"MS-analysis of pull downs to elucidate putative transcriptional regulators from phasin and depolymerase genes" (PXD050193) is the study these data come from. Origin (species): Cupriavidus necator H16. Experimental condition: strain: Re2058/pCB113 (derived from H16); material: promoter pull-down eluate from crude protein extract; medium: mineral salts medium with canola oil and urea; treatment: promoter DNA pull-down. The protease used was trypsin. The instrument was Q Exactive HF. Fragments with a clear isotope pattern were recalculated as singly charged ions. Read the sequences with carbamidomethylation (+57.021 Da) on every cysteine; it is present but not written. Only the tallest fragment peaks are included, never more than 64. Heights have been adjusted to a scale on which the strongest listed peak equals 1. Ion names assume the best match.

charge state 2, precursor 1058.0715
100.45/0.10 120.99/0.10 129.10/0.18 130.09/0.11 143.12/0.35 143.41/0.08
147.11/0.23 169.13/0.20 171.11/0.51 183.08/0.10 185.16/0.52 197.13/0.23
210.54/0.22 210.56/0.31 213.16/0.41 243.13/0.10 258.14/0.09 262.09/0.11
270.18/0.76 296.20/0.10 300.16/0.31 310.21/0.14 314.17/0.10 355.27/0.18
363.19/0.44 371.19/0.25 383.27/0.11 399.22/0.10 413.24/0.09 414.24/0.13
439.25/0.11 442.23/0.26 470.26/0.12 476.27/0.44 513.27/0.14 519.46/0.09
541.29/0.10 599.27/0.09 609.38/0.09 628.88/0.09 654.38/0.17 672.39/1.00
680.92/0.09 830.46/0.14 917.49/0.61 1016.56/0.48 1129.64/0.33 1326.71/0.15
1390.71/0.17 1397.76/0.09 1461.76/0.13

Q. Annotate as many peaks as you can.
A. 147.11 y1 +K | 363.19 y3 +SE | 476.27 y4 +L | 672.39 y6 +PV | 830.46 y8 +GT | 917.49 y9 +S | 1016.56 y10 +V | 1129.64 y11 +I | 1390.71 y13 +NM(ox) | 1461.76 y14 +A | 213.16 b2 +VI | 270.18 b3 +G | 383.27 b4 +L | 654.38 b7 +EAA | 129.10 y1-18 | 130.09 y1-17 | 258.14 y2-18 | 1397.76 y14-64 | 185.16 a2 | 355.27 a4 | 143.12 internal IG-28 | 169.13 internal PV-28 | 171.11 internal IG | 197.13 internal PV | 243.13 internal LE | 262.09 internal NM(ox) | 300.16 internal GLE | 310.21 internal PVL | 314.17 internal LEA | 371.19 internal GLEA | 413.24 internal IGLE

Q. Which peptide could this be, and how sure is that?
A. VIGLEAAANM(ox)IVSGTPVLSEK (99%)

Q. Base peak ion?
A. m/z 672.39, ion y6, the last 6 residues (PVLSEK), charge 1+.

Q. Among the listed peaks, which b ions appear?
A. b2, b3, b4 and b7.

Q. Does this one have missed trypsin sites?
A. No, none.